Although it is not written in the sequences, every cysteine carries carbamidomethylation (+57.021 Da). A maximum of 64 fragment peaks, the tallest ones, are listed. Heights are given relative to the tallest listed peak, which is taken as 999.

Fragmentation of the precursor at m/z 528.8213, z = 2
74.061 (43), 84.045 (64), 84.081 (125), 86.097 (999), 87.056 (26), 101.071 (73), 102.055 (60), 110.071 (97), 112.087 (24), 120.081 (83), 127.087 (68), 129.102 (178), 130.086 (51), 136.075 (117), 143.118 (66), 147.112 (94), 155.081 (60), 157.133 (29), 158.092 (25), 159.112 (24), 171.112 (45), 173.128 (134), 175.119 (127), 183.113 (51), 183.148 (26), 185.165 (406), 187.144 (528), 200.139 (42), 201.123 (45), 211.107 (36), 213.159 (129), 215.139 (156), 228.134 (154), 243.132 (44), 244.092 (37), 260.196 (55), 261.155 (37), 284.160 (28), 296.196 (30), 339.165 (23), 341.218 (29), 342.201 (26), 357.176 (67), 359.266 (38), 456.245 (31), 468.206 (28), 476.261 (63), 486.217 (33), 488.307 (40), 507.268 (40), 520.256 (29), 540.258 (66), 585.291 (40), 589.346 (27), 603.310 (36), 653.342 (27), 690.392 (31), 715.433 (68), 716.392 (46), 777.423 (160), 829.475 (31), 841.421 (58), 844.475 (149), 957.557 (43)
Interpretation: VLENIEVLK
Estimated confidence: 0.90
Calculated monoisotopic mass: 1055.6227 Da
Error: +5.1 ppm
Share of listed intensity explained: 48%
Cleavages seen: 8 of 8
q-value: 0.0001
Neutral mass: 1055.628 Da
Stretches of unproven order: none
Annotated peaks:
84.045: immonium E-18
84.081: immonium K-17
86.097: immonium L/I
87.056: immonium N
102.055: immonium E
129.102: y_1-18
130.086: y_1-17
147.112: y_1
185.165: a_2
213.159: b_2
260.196: y_2
339.165: LEN-18 internal
342.201: b_3
357.176: LEN internal
359.266: y_3
456.245: b_4
486.217: ENIE internal
488.307: y_4
715.433: y_6
844.475: y_7
957.557: y_8

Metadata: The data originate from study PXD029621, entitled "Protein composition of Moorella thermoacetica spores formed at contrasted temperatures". The sample comes from Moorella thermoacetica ATCC 39073. Sample conditions: strain: ATCC 39073; material: spores; treatment: sporulation at 55 °C; medium: meat liver agar; extract: total spore protein extract. Peptides were generated by digestion with trypsin. These are HCD spectra acquired on Exactive Plus.